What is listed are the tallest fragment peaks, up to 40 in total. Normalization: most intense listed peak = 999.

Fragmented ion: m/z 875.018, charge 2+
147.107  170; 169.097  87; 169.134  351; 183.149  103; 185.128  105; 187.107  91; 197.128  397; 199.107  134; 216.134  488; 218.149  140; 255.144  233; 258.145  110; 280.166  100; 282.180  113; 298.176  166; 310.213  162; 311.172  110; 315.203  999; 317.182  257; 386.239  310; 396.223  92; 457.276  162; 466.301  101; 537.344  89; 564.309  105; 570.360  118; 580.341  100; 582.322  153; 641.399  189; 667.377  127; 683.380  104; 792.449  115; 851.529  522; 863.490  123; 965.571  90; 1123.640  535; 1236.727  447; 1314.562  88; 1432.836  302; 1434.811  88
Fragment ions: 169.097 (int(AP)) | 169.134 (int(PV-CO)) | 185.128 (int(IA)) | 197.128 (int(PV)) | 199.107 (b2-NH3) | 216.134 (b2) | 218.149 (y2) | 282.180 (int(PIA)) | 298.176 (y3-NH3) | 310.213 (int(PVL)) | 311.172 (int(AAPA)) | 315.203 (y3) | 317.182 (b3) | 386.239 (y4) | 396.223 (b4-H2O) | 457.276 (y5) | 466.301 (int(PIALA)) | 570.360 (y6) | 582.322 (int(PVLGTN)) | 641.399 (y7) | 851.529 (y9) | 965.571 (y10) | 1123.640 (y12) | 1236.727 (y13) | 1432.836 (y15) | 1434.811 (b15)
Rank 1: SKTPVLGTNPIALAAPAK
How sure: 0.99
Modifications: none | Molecular formula: C79H137N21O23 | Monoisotopic mass: 1748.0196 Da | Explained intensity: 80% | Cleavages seen: 12 of 17 | From protein: Malate dehydrogenase (g.23221, A0A1B6G8U9) | Residues the ladder does not order: S1-K2, P4-V5, G7-T8, P10-I11, A17-K18

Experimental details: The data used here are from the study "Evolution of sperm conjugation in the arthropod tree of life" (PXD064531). The sample: organism: Cuerna striata; material: spermatostyles (pooled from several males); extract: SDS-PAGE gel slice, in-gel tryptic digest; fraction: gel slice 2. Proteins were proteolysed with trypsin. The instrument in this experiment was Orbitrap Fusion Lumos.